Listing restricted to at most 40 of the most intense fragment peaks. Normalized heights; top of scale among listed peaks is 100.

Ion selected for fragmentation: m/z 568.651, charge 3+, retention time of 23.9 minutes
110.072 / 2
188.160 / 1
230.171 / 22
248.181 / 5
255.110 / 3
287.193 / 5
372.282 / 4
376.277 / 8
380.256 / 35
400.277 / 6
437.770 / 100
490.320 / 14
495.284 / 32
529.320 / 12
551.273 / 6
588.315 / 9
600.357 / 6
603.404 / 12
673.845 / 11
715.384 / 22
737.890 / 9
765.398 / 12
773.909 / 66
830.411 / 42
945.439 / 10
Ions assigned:
y5++	437.770
b6	830.411
y4++	380.256
y6++	495.284
cleaved tag	230.171
b5	715.384
y2	490.320
y3	603.404
b3	529.320
b7	945.439
y8++	588.315
y1	376.277
b8++	551.273
b2	400.277
b4	600.357
b1	287.193
a2	372.282
Putative peptide: (tmt)-GIEADDDRLNK(tmt)
ID confidence: firm
PTMs: a TMT 6/10/11-plex tag on the N-terminus and a TMT 6/10/11-plex tag on K11
Chemical formula: C66[13C]8H124N18[15N]2O25
Calculated mass: 1702.9256 Da
Organism: Homo sapiens
Order taken from the database: none

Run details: Source organism: Homo sapiens. Experimental condition: strain: NCI-H1155; material: cells; health: lung cancer cell line; dose: 1 µM; time: 3 h; extract: IMAC phosphopeptide enrichment; tmt channels: DMSO vehicle, foretinib, cabozantinib (duplicates each). Peptides were produced with trypsin as the protease. Measurements were performed with Q Exactive as the instrument.